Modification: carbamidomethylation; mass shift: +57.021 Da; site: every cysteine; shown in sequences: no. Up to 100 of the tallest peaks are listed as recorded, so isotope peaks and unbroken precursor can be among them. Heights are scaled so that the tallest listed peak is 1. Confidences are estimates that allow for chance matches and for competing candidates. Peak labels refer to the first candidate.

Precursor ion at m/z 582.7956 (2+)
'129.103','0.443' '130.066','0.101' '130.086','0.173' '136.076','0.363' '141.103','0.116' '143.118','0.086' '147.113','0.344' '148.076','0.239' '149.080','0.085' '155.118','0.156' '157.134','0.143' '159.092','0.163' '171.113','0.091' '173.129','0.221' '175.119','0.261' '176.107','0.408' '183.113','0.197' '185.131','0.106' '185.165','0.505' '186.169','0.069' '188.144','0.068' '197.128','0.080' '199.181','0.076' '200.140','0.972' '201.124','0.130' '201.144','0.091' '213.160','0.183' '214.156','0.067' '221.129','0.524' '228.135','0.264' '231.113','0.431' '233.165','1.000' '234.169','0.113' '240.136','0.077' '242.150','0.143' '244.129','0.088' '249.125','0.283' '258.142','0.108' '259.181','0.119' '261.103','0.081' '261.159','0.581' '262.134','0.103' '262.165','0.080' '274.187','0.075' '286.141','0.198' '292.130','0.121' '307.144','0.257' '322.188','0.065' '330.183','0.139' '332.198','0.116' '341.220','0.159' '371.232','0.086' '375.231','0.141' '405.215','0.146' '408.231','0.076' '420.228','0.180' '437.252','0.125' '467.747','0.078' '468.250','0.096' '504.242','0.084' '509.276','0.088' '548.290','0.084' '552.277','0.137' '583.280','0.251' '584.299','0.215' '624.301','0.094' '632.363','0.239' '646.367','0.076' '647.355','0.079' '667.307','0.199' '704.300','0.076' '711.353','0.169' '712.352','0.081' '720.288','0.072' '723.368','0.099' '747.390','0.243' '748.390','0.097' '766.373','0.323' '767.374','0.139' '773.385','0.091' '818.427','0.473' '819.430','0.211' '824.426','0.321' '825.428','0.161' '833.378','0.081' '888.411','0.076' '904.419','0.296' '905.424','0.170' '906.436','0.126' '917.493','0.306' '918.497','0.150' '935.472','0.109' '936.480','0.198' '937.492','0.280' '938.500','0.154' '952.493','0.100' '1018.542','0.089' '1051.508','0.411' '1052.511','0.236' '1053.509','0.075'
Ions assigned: y1 = 175.119 | y2 = 274.187 | y3 = 437.252 | y4 = 552.277 | y5 = 667.307 | y6 = 766.373 | y8 = 936.480 | y9 = 1051.508 | b3 = 286.141 | y3-NH3 = 420.228 | a2 = 201.124 | a3 = 258.142 | imm. Y = 136.076 | y6 13C = 767.374 | y9 13C = 1052.511 | y9 13C2 = 1053.509
Best candidate: IN[Deamidated]GIVDDYVR (confidence 0.90)
Formula: C51H81N13O18
Monoisotopic mass: 1163.5823 Da
Cleavages seen: 9 of 9
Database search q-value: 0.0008
Protein: Ecdysteroid 22-phosphate (eck, Q0PCR8)
Protein positions: 373-382
Measured neutral mass: 1163.577 Da
Stretches of unproven order: none

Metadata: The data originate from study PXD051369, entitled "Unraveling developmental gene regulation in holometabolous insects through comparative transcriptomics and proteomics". The sample originates from Bombyx mori. Digestion protease: trypsin. Spectra were recorded on Orbitrap Exploris 480 using HCD fragmentation.